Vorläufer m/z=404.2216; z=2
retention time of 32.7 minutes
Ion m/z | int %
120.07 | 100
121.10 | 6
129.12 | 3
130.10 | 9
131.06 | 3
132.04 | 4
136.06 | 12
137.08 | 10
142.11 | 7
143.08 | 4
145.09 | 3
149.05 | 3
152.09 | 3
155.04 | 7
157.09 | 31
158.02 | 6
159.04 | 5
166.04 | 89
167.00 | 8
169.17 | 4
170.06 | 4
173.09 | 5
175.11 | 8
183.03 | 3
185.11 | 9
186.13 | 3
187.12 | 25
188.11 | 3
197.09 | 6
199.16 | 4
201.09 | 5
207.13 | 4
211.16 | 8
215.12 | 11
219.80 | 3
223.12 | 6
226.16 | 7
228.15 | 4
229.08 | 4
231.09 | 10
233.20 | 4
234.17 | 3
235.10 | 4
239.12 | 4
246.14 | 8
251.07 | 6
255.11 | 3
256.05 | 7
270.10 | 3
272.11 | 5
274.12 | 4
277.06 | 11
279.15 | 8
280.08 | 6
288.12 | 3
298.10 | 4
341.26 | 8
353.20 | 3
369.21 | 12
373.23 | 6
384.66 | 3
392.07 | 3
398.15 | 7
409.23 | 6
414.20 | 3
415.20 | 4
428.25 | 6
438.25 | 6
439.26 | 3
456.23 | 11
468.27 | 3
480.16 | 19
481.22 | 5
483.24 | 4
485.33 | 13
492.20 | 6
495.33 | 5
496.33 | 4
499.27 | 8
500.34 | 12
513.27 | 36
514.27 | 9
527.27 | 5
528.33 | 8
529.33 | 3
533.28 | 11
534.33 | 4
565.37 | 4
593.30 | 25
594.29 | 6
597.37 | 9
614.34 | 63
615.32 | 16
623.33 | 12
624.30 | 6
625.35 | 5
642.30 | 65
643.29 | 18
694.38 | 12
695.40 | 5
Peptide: RVLSGEF (prob. 0.90)
PTMs: none; Formula: C36H58N10O11; Monoisotopic mass: 806.4287 Da; Share of listed intensity explained: 39%; Backbone bonds with an ion: 5 of 6; Cleavage: one end was not made by the enzyme
Fragment annotation:
120.07,imm F
166.04,y1
642.30,b6
513.27,b5
643.29,b6 13C
485.33,a5
369.21,b3
277.06,y2-H2O
456.23,b4
514.27,b5 13C
341.26,a3
256.05,b2
438.25,b4-H2O
228.15,a2
239.12,b2-NH3
129.12,a1

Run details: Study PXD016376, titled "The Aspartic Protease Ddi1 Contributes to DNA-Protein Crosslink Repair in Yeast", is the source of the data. Sample source (organism): Saccharomyces cerevisiae. The sample: material: chromatin fraction. Proteins were digested with trypsin. How were the spectra acquired? On Orbitrap Fusion, using HCD. Fragment tolerance: 0.5 m/z.